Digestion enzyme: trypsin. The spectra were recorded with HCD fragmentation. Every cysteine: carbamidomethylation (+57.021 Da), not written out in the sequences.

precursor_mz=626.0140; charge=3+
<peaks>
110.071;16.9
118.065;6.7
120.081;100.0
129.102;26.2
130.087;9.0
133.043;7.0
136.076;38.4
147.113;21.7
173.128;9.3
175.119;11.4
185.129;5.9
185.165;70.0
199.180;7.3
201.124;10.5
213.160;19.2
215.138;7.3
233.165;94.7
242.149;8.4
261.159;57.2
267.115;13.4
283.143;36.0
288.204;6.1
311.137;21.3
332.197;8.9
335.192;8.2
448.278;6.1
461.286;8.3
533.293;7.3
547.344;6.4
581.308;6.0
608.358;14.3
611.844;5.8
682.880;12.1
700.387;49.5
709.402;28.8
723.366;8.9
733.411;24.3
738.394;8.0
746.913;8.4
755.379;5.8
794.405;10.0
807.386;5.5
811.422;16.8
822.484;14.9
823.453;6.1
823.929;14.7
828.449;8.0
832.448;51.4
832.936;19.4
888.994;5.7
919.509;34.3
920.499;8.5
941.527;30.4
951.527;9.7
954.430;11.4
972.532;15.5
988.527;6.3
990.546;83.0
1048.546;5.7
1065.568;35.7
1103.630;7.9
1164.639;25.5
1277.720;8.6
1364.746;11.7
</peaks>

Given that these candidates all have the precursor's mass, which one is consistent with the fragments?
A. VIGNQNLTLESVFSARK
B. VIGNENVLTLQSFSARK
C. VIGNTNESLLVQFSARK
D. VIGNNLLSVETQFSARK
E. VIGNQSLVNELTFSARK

The answer is E. Series b and y, matched ions: 9 for A, 8 for B, 8 for C, 9 for D and 16 for E.

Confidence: firm, 99%
Peak labels: 120.081 = F immonium; 129.102 = y1-H2O; 130.087 = y1-NH3; 147.113 = y1; 185.165 = a2; 213.160 = b2; 461.286 = y4; 533.293 = y9++; 581.308 = b6-H2O; 608.358 = y5; 682.880 = y12++; 709.402 = y6; 738.394 = y13-NH3++; 746.913 = y13++; 822.484 = y7; 823.929 = y15-NH3++; 832.448 = y15++; 888.994 = y16++; 951.527 = y8; 1048.546 = y9-NH3; 1065.568 = y9; 1164.639 = y10; 1277.720 = y11; 1364.746 = y12